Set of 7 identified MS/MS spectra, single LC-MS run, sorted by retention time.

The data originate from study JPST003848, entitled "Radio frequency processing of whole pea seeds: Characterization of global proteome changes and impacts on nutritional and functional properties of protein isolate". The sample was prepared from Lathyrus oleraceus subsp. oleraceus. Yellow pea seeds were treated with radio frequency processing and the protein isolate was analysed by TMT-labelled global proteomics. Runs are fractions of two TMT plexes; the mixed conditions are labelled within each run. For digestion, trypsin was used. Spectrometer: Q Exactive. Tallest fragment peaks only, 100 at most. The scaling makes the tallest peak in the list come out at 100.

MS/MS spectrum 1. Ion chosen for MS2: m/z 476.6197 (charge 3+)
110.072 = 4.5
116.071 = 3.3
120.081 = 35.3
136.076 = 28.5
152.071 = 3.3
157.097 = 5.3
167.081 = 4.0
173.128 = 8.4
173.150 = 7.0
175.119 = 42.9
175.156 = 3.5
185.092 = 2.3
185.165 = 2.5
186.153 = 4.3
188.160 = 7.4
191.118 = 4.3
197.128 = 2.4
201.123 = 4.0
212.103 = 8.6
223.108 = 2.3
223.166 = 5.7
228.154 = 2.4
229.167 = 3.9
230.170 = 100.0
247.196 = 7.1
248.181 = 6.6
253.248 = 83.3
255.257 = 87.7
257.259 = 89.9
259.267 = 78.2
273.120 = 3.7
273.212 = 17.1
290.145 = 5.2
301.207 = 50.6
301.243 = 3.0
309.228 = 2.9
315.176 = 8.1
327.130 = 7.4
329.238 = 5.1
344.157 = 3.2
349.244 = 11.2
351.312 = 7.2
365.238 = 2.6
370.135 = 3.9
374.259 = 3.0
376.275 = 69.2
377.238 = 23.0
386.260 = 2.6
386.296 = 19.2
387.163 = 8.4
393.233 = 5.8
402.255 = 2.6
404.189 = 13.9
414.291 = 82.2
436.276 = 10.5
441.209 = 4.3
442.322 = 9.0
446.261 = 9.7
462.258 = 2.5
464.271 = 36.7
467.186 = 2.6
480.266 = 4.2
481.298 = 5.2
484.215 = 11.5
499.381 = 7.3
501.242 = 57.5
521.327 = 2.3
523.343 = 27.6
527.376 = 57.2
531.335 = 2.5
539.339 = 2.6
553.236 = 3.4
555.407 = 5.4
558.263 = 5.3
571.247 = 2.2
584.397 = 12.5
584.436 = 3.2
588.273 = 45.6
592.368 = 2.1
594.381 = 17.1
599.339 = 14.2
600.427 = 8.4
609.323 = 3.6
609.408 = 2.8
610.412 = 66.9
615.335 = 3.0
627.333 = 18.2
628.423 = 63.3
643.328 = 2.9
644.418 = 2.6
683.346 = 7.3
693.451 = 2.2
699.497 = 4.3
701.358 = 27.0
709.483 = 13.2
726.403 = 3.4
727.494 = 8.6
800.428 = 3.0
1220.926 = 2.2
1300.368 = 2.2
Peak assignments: 175.119 [y1], 230.170 [cleaved tag], 273.120 [y2-NH3], 273.212 [a1], 290.145 [y2], 301.207 [b1], 327.130 [internal-PND], 386.296 [a2], 387.163 [y3-NH3], 404.189 [y3], 414.291 [b2], 484.215 [y4-NH3], 499.381 [a3], 501.242 [y4], 527.376 [b3], 571.247 [y5-NH3], 588.273 [y5], 600.427 [a4], 610.412 [b4-H2O], 628.423 [b4], 683.346 [y6-H2O], 699.497 [a5], 701.358 [y6], 709.483 [b5-H2O], 727.494 [b5], 800.428 [y7]
Peptide: [TMT6plex]-AILTVLSPNDR, 0.99

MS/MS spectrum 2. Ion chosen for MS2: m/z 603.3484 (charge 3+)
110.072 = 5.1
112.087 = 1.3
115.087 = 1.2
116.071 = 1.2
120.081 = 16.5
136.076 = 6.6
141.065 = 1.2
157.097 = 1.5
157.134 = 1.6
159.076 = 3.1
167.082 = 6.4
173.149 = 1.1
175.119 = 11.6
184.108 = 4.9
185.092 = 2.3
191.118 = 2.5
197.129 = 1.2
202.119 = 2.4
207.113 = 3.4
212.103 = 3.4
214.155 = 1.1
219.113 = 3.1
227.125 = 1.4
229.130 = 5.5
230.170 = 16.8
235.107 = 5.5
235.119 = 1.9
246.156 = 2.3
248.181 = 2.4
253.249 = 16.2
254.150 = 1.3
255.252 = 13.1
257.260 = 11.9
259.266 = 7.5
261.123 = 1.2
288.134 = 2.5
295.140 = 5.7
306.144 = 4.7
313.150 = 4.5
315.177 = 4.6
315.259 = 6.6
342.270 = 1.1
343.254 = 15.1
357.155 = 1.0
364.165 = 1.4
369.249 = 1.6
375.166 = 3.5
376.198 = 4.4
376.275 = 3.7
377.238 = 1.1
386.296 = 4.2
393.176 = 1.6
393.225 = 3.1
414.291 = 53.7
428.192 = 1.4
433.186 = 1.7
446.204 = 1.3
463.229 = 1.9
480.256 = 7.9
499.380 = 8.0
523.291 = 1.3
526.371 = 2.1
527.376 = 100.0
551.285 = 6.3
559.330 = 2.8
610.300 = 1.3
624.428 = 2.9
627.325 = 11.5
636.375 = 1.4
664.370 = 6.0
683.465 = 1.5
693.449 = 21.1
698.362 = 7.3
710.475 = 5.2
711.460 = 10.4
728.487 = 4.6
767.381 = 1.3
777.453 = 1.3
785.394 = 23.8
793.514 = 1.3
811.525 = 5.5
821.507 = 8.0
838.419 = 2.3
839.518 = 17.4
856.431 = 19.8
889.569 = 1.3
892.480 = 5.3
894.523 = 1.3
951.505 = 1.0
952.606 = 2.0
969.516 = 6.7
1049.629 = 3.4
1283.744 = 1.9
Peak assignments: 112.087 [Imm-R-NH3], 120.081 [Imm-F], 141.065 [internal-AS-H2O], 157.097 [internal-PS-CO], 159.076 [internal-AS], 167.082 [internal-PS-H2O], 175.119 [y1], 185.092 [internal-PS], 191.118 [internal-AF-CO], 207.113 [internal-FS-CO], 219.113 [internal-AF], 229.130 [y2-NH3], 230.170 [cleaved tag], 235.107 [internal-FS], 246.156 [y2], 288.134 [internal-SAF-H2O], 295.140 [internal-PSQ-H2O], 306.144 [internal-SAF], 313.150 [internal-PSQ], 315.259 [a1], 343.254 [b1], 376.198 [y3-NH3], 386.296 [a2], 393.176 [internal-SAFS], 393.225 [y3], 414.291 [b2], 463.229 [y4-NH3], 480.256 [y4], 499.380 [a3], 527.376 [b3], 610.300 [y5-NH3], 624.428 [b4], 627.325 [y5], 683.465 [a5], 693.449 [b5-H2O], 698.362 [y6], 711.460 [b5], 767.381 [y7-H2O], 785.394 [y7], 811.525 [a6], 821.507 [b6-H2O], 838.419 [y8-H2O], 839.518 [b6], 856.431 [y8], 951.505 [y9-H2O], 952.606 [b7], 969.516 [y9]
Peptide: [TMT6plex]-IALPSQLASAFSFAR, 0.99

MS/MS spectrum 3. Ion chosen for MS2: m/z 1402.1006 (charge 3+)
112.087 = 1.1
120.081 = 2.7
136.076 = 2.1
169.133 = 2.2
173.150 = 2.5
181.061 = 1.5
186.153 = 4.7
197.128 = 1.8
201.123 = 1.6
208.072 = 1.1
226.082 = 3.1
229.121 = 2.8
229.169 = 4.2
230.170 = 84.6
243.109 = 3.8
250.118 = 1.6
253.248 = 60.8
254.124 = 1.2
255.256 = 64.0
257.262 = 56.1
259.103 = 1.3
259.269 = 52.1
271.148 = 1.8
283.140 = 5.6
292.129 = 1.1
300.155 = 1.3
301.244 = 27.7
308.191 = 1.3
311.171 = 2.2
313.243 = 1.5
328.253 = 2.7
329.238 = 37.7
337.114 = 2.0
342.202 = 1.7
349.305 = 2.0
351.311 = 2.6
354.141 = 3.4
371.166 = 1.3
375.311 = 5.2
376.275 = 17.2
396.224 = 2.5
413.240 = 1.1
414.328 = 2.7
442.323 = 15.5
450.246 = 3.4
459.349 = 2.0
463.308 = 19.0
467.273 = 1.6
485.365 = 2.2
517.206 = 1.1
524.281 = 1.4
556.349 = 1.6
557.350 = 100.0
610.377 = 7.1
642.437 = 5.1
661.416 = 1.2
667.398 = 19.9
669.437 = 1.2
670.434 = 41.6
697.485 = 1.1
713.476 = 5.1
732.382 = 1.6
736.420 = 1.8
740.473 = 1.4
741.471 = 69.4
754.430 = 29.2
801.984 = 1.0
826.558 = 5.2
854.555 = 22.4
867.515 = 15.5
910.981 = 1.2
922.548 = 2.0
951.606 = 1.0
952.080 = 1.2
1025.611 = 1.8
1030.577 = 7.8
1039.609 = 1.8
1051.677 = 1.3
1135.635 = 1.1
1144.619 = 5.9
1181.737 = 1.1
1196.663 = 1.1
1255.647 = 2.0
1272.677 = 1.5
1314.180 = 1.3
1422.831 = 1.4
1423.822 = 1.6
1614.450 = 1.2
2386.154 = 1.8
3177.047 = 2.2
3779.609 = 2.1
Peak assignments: 112.087 [Imm-R-NH3], 120.081 [Imm-F], 136.076 [Imm-Y], 169.133 [internal-PV-CO], 197.128 [internal-PV], 201.123 [internal-LS], 230.170 [cleaved tag], 243.109 [internal-NQ], 259.103 [internal-SGN], 283.140 [internal-PGQ], 292.129 [internal-SGF], 300.155 [internal-DLA], 301.244 [a1], 311.171 [internal-PVN], 329.238 [b1], 342.202 [internal-LDL], 371.166 [internal-QNQ], 376.275 [y1], 396.224 [internal-PGQL], 413.240 [internal-LDLA], 414.328 [a2], 442.323 [b2], 463.308 [y2], 467.273 [internal-PVNR], 524.281 [internal-PGQLQ], 557.350 [b3], 610.377 [y3], 642.437 [a4], 667.398 [y4], 670.434 [b4], 713.476 [a5], 736.420 [y5-H2O], 741.471 [b5], 754.430 [y5], 801.984 [b13²⁺], 826.558 [a6], 854.555 [b6], 867.515 [y6], 922.548 [b15²⁺], 951.606 [b7], 1030.577 [y7], 1039.609 [b17²⁺], 1144.619 [y8], 1255.647 [y9-NH3], 1272.677 [y9]
Peptide: [TMT6plex]-VLDLAIPVNRPGQLQSFLLSGNQNQQNYLSGFSK[TMT6plex], 0.99

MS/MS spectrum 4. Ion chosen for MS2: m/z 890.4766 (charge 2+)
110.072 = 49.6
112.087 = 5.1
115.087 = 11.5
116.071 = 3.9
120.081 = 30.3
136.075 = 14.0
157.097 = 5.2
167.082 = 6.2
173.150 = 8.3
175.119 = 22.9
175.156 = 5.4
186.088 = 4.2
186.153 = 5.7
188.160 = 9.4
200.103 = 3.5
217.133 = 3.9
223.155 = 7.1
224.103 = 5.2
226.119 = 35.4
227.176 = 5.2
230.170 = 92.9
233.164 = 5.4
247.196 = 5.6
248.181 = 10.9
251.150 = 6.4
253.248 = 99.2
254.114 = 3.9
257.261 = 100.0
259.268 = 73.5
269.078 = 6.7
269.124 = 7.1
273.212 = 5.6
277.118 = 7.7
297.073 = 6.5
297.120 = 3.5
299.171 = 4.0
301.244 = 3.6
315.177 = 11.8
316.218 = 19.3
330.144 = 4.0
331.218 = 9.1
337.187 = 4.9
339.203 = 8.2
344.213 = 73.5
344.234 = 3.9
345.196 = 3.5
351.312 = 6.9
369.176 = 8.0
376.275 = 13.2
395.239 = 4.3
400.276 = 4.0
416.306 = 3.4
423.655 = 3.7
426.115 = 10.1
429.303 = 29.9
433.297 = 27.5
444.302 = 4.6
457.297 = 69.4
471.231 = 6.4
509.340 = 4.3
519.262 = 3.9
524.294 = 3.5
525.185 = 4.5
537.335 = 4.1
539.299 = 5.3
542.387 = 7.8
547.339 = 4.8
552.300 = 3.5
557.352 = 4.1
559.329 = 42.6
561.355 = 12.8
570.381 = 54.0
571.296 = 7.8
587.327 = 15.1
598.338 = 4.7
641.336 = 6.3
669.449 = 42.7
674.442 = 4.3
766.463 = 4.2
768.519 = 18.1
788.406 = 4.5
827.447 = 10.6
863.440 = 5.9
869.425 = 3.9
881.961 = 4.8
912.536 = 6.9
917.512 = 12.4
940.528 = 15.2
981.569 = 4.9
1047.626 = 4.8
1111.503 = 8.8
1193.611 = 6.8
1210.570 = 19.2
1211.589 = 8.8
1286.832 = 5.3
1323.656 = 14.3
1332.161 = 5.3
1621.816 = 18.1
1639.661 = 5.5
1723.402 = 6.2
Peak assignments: 112.087 [Imm-R-NH3], 120.081 [Imm-F], 175.119 [y1], 230.170 [cleaved tag], 316.218 [a1], 344.213 [b1], 426.115 [internal-C[+45.9877]FE], 429.303 [a2], 457.297 [b2], 471.231 [y4-NH3], 525.185 [internal-VC[+45.9877]FE], 542.387 [a3], 570.381 [b3], 587.327 [y5], 669.449 [b4], 768.519 [b5], 863.440 [y7], 881.961 [precursor-NH3²⁺], 917.512 [b6], 1111.503 [y9], 1210.570 [y10], 1323.656 [y11]
Peptide: [+229.1629]-NLIVVC[+45.9877]FEVNAQR, 0.90

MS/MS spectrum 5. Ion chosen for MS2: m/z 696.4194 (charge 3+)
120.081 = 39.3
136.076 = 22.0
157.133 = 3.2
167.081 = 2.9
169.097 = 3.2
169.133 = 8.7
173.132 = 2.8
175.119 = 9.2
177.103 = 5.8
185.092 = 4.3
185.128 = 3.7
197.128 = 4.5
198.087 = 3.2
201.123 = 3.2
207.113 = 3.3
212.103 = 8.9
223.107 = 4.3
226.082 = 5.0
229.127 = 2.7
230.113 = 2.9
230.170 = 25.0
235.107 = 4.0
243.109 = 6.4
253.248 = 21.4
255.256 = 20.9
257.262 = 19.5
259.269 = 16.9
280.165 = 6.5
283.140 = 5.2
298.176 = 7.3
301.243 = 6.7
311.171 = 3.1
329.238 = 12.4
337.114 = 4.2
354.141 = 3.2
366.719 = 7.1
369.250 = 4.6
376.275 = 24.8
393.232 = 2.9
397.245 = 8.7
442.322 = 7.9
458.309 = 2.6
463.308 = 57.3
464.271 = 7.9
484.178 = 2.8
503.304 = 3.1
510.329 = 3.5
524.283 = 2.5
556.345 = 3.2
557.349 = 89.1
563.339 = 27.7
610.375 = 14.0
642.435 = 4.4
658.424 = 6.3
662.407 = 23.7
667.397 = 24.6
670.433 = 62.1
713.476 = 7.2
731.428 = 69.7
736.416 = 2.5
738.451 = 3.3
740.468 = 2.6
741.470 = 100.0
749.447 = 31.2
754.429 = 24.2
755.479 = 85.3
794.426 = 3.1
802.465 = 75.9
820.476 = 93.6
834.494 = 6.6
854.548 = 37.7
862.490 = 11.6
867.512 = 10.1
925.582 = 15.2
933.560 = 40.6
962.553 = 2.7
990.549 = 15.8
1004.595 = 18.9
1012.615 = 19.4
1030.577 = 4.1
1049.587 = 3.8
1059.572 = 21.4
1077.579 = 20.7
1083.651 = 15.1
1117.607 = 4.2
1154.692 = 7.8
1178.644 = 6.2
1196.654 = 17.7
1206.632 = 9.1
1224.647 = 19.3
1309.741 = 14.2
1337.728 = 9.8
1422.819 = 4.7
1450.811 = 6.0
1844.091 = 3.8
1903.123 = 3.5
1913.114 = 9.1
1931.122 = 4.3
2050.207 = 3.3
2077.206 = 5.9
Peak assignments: 136.076 [Imm-Y], 157.133 [internal-AI-CO], 167.081 [internal-PS-H2O], 169.133 [internal-VP-CO], 175.119 [y1], 185.092 [internal-PS], 185.128 [internal-AI], 197.128 [internal-VP], 201.123 [internal-SL], 212.103 [internal-AAS-H2O], 229.127 [y2-NH3], 230.113 [internal-AAS], 230.170 [cleaved tag], 280.165 [internal-PSL-H2O], 298.176 [internal-PSL], 393.232 [b1], 397.245 [internal-VPSL], 458.309 [y4], 464.271 [b2], 510.329 [internal-PSLVL], 563.339 [b3], 658.424 [y6], 662.407 [b4], 731.428 [b5-H2O], 738.451 [y7-NH3], 755.479 [y7], 802.465 [b6-H2O], 820.476 [b6], 854.548 [y8], 925.582 [y9], 933.560 [b7], 1004.595 [b8], 1012.615 [y10], 1083.651 [y11], 1154.692 [y12], 1913.114 [b18]
Peptide: [TMT6plex]-YAVVSAIAASAVPSLVLAR, 0.99
Probably mixed in: [TMT6plex]-VLDLAIPVNRPGQLQSFLLSGNQNQQSYLSGFSK[TMT6plex] [z=6] - 376.275 [y1], 442.322 [b2], 463.308 [y2], 557.349 [b3], 610.375 [y3], 667.397 [y4], 670.433 [b4], 741.470 [b5], 754.429 [y5], 867.512 [y6], 1030.577 [y7], 1117.607 [y8], 1844.091 [b15], 1931.122 [b16]

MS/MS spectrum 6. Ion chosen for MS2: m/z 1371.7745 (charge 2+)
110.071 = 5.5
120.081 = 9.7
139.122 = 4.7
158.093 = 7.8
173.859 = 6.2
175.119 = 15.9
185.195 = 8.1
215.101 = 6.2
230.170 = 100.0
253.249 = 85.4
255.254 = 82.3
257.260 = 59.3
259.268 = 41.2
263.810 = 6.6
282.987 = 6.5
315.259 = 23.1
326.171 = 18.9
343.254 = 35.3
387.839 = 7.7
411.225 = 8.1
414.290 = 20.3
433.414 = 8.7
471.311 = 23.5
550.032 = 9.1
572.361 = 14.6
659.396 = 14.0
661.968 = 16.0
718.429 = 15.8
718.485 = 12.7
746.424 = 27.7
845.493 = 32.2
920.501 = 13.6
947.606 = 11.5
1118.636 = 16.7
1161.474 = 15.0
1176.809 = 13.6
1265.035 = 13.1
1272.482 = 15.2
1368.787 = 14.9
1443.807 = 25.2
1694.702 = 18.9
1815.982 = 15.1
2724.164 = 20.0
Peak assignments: 120.081 [Imm-F], 158.093 [y1-NH3], 175.119 [y1], 230.170 [cleaved tag], 315.259 [a1], 326.171 [internal-PLD], 343.254 [b1], 414.290 [b2], 471.311 [b3], 572.361 [b4], 659.396 [b5], 718.429 [a6], 746.424 [b6], 845.493 [b7], 920.501 [y8], 1118.636 [y10], 1443.807 [y13]
Peptide: [TMT6plex]-LAGTSSVINNLPLDVVAATFNLQR, 0.90

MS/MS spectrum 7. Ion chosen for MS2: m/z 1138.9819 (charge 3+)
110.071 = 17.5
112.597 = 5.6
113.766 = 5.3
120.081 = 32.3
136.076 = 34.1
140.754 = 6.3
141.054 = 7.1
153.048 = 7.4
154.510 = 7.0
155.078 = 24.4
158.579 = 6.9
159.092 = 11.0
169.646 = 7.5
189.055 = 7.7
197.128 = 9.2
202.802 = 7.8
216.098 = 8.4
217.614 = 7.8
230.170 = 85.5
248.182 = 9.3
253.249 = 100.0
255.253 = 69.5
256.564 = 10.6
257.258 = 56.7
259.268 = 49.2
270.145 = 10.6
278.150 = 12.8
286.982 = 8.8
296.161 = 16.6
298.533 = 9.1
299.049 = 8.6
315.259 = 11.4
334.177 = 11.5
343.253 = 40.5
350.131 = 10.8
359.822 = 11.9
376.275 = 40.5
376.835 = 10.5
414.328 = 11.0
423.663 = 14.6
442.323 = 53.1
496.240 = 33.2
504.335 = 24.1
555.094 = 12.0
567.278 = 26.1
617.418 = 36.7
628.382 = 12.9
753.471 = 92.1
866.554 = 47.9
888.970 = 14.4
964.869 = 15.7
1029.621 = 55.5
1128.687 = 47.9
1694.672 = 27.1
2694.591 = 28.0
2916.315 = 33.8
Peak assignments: 136.076 [Imm-Y], 230.170 [cleaved tag], 270.145 [internal-PTA], 278.150 [internal-PPT-H2O], 296.161 [internal-PPT], 315.259 [a1], 334.177 [internal-LYG], 343.253 [b1], 376.275 [y1], 414.328 [a2], 442.323 [b2], 496.240 [internal-PPTAE], 504.335 [y2], 567.278 [internal-PPTAEA], 617.418 [y3], 753.471 [b5], 866.554 [b6], 1029.621 [b7], 1128.687 [b8]
Peptide: [+229.1629]-IVPVDIYVPGC[+45.9877]PPTAEALLYGLLQLQK[+229.1629], 0.90